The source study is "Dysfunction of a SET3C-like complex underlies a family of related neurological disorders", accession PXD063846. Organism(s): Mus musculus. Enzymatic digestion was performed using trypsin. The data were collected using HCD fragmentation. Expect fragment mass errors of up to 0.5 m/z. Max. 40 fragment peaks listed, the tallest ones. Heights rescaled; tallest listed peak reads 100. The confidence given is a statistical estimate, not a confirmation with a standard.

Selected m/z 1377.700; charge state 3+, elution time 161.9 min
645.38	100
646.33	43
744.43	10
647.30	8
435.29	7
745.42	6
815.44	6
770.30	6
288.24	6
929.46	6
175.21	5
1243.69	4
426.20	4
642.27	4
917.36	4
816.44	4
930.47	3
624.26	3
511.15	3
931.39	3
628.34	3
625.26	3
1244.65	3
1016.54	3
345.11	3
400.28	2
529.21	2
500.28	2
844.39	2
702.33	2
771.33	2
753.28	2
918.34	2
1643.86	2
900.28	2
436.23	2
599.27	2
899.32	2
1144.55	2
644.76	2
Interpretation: DDNPSLQFEAAWALTNIASGTSAQTQAVVQSNAVPLFLR
Confidence in the match: 0.90
PTMs: none; Chemical formula: C182H284N50O60; Calculated mass: 4130.0709 Da; Cleavages seen: 15 of 38; Source protein: Importin subunit alpha-4 (Kpna3, O35344); Residues: 126-164; Taxon: Mus musculus; Residues whose order the peaks leave open: D1-N3, P4-S5, E9-V28, P35-L36
Fragment ions:
ion	m/z
y1	175.21
y2	288.24
b3	345.11
y3	435.29
y3 M+1	436.23
b5-H2O	511.15
b5	529.21
b6-H2O	624.26
y5-NH3	628.34
b6	642.27
y5	645.38
y5 M+1	646.33
y6	744.43
y6 M+1	745.42
b7-NH3	753.28
b7	770.30
b7 M+1	771.33
y7	815.44
y7 M+1	816.44
b8-H2O	899.32
b8-NH3	900.28
b8	917.36
b8 M+1	918.34
y8	929.46
y8 M+1	930.47
y9	1016.54
y10	1144.55
y11	1243.69
y11 M+1	1244.65